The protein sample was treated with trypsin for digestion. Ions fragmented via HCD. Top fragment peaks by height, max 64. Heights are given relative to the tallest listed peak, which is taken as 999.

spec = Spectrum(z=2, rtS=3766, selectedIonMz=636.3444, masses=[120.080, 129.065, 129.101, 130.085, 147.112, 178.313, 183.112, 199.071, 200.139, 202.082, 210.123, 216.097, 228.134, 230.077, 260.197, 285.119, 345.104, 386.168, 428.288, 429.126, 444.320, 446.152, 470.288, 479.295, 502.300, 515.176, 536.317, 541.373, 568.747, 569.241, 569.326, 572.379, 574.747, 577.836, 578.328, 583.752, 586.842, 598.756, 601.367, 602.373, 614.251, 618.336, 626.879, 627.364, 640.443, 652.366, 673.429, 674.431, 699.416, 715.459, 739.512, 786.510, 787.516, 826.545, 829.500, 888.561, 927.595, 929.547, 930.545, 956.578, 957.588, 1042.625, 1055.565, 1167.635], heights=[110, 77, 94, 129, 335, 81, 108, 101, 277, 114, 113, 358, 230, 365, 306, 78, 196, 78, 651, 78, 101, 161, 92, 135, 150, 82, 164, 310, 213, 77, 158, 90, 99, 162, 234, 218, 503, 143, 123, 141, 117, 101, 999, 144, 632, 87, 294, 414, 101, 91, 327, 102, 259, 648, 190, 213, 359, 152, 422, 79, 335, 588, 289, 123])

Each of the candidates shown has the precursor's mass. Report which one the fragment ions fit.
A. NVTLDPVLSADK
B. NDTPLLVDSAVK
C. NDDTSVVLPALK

C.

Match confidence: 99%
Matched peaks:
129.101 → y1-H2O
130.085 → y1-NH3
147.112 → y1
202.082 → a2
230.077 → b2
260.197 → y2
345.104 → b3
428.288 → y4
429.126 → b4-NH3
446.152 → b4
515.176 → b5-H2O
541.373 → y5
614.251 → b6-H2O
640.443 → y6
739.512 → y7
826.545 → y8
927.595 → y9
1042.625 → y10